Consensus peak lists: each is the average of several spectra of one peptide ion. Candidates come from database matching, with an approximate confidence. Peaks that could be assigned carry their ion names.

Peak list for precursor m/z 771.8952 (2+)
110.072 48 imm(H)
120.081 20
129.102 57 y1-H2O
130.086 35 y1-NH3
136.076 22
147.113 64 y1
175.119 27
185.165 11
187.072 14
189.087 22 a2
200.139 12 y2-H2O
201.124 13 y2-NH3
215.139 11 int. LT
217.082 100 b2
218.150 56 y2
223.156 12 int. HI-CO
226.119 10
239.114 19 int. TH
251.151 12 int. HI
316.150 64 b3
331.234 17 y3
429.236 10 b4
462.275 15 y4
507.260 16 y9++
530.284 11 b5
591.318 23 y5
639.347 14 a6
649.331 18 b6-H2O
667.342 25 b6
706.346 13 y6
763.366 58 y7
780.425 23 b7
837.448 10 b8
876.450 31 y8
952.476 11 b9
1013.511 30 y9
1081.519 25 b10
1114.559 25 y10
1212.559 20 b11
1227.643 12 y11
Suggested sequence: SEVLTHIGN(deam)EMLAK 0.99
Chemical formula: C66H111N17O23S
Calculated monoisotopic mass: 1541.7759 Da
Source protein: PTS system galactitol-specific EIIA component (gatA, P69828)
Order not shown by the fragments: S1-E2

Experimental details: Origin (species): Escherichia coli. Ions fragmented via HCD.